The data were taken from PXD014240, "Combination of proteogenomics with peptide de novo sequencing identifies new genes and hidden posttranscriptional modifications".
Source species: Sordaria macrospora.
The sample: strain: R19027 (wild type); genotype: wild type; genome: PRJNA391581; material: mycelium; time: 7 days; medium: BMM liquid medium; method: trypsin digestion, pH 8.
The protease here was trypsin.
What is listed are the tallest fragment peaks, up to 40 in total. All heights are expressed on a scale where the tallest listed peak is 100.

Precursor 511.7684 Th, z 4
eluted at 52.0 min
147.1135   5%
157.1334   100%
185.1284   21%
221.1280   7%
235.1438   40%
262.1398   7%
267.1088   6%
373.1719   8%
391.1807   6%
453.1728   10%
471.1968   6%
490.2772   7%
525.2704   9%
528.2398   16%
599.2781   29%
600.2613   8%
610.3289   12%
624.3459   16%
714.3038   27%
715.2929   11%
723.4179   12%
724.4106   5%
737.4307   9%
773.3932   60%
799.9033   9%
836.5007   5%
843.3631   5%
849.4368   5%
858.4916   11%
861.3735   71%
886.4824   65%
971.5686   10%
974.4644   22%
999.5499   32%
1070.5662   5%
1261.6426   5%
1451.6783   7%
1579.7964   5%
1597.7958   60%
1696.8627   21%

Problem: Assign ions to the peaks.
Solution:
  147.1135 y1+ +K
  262.1398 y2+ +D
  391.1807 y3+ +E
  528.2398 y4+ +H
  599.2781 y5+ +A
  714.3038 y6+ +D
  861.3735 y7+ +F
  974.4644 y8+ +L
  1597.7958 y14+
  1696.8627 y15+ +V
  185.1284 b2+ +AI
  373.1719 y3-H2O+
  843.3631 y7-H2O+
  1579.7964 y14-H2O+
  157.1334 a2+
  267.1088 int HE
  453.1728 int DAHE
  471.1968 int FDAH
  490.2772 int YVAR

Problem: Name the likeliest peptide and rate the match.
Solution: AIYVARPGELLFDAHEDK
Estimated confidence: confident

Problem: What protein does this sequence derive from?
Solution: Haloacid dehalogenase (SMACR_03106, A0A8S8ZY02), residues 239 to 256.